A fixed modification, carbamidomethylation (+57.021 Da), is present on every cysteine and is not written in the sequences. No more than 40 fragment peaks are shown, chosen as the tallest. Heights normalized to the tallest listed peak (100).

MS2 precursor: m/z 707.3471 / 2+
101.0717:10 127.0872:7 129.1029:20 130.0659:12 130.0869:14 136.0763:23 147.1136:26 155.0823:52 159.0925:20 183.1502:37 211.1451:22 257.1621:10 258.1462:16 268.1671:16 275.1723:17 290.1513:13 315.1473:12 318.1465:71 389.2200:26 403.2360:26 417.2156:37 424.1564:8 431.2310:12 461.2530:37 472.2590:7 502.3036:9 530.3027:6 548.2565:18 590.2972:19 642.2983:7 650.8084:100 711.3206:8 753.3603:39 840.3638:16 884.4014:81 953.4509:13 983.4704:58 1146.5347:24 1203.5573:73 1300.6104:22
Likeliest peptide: LPGYVMYEWQK
ID confidence: 99%
Modifications: none
Chemical formula: C68H96N14O17S
Calculated monoisotopic mass: 1412.6799 Da
Share of listed intensity explained: 93%
Bond coverage: 10 of 10
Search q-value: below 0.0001
Residues whose order the peaks leave open: none
Peak annotations: 101.07: Imm-Q | 127.09: int. PG-CO | 129.10: y1-H2O+ | 130.09: y1-NH3+ | 136.08: Imm-Y | 147.11: y1+ | 155.08: int. PG | 159.09: Imm-W | 183.15: a2+ | 211.15: b2+ | 257.16: y2-H2O+ | 258.15: y2-NH3+ | 268.17: b3+ | 275.17: y2+ | 315.15: int. WQ | 318.15: int. PGY | 403.24: a4+ | 417.22: int. PGYV | 424.16: int. MYE | 431.23: b4+ | 461.25: y3+ | 502.30: a5+ | 530.30: b5+ | 548.26: int. PGYVM | 590.30: y4+ | 642.30: y10-NH3++ | 650.81: y10++ | 711.32: int. PGYVMY | 753.36: y5+ | 884.40: y6+ | 953.45: b8+ | 983.47: y7+ | 1146.53: y8+ | 1203.56: y9+ | 1300.61: y10+

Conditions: The protein sample was treated with trypsin for digestion. Recorded on Q Exactive.